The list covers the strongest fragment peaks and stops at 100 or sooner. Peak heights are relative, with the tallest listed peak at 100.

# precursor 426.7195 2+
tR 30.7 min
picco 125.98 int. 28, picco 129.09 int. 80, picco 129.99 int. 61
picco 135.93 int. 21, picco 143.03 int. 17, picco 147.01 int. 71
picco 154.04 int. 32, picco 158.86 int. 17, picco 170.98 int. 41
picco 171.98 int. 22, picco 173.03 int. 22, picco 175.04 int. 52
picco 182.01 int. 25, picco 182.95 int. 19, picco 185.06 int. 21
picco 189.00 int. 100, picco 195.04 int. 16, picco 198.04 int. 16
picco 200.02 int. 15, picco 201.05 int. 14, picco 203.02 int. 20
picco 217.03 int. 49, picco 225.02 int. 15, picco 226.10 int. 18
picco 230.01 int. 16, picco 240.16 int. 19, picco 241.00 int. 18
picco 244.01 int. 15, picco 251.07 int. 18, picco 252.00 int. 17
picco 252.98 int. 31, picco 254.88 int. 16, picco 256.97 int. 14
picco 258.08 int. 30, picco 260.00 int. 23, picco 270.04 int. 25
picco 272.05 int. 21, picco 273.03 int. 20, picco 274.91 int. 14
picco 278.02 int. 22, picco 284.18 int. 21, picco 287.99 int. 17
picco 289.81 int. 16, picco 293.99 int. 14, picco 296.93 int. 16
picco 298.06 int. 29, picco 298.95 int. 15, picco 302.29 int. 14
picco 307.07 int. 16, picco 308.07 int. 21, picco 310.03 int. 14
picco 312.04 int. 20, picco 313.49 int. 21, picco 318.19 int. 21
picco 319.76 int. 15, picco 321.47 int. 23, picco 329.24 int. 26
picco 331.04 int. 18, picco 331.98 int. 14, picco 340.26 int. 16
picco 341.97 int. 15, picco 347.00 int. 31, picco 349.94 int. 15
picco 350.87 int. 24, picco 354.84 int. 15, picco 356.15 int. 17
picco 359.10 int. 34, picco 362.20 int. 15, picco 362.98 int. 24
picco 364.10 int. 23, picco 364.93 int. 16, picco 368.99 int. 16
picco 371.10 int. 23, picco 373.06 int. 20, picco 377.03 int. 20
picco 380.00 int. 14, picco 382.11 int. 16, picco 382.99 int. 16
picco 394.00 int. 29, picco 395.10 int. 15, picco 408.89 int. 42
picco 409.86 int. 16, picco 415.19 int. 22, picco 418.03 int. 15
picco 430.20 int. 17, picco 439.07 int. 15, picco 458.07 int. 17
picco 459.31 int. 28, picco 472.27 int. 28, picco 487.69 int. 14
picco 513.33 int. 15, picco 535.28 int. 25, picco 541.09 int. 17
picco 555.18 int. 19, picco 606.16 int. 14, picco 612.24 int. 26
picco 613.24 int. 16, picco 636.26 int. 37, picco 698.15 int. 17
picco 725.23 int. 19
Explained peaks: 129.09 y1-H2O, 147.01 y1, 189.00 a2, 217.03 b2, 347.00 y3, 535.28 y5, 636.26 y6
Best match: SETSTSLK, very strong
Modifications: none
Chemical formula: C34H61N9O16
Precursor mass error: +1.0 ppm
Matched intensity: 17%
Bond coverage: 4 of 7
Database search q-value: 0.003
From protein: Collagen alpha-1(XII) chain (COL12A1, Q99715)
Location: 1615-1622
Protein's organism: Homo sapiens
Observed mass: 851.424 Da

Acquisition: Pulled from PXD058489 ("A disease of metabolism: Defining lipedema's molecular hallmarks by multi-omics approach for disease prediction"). Taxon: Homo sapiens. Recorded for this sample: run type: fraction series; material: subcutaneous adipose tissue; fraction: gel slice 1. For digestion, trypsin was used. The instrument used was Orbitrap Fusion Lumos. MS2 resolution: low (0.5 m/z tolerance).